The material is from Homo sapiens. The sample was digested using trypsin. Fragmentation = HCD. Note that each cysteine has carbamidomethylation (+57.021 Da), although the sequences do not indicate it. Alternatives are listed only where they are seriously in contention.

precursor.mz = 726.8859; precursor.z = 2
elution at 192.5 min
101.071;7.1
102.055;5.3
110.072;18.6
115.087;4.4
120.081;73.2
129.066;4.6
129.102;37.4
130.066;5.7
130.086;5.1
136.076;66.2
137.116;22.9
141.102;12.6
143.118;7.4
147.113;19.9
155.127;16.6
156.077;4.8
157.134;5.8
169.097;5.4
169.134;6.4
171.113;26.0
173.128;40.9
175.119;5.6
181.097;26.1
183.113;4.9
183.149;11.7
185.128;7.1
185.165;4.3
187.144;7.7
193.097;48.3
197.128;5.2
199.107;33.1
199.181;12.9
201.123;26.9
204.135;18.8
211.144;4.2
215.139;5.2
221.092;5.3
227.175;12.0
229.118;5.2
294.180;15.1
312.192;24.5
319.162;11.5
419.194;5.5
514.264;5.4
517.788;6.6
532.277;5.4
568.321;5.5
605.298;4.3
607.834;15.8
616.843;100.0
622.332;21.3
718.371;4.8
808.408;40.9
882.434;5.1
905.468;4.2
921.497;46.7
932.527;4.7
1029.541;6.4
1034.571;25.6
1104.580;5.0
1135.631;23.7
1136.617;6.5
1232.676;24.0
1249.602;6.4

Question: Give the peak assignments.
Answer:
y1 +K 147.113
y2 +G 204.135
y3 +D 319.162
y5 +FR 622.332
y6 +W 808.408
y7 +L 921.497
y8 +L 1034.571
y8(2+) 517.788
y9 +T 1135.631
y9(2+) 568.321
y10 +P 1232.676
y10(2+) 616.843
b2 +GY 221.092
b4 +PT 419.194
b5 +L 532.277
y1-H2O 129.102
y1-NH3 130.086
y5-NH3 605.298
y10-H2O(2+) 607.834
b5-H2O 514.264
a2 193.097
p-NH3(2+) 718.371
internal PT-CO 171.113
internal PT-H2O 181.097
internal TL-CO 187.144
internal TL-H2O 197.128
internal PT 199.107
internal LL-CO 199.181
internal TL 215.139
internal LL 227.175
internal PTL-H2O 294.180
internal PTL 312.192
Imm-F 120.081
Imm-Y 136.076

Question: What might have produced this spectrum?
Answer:
#1 GYPTLLWFRDGK | 0.99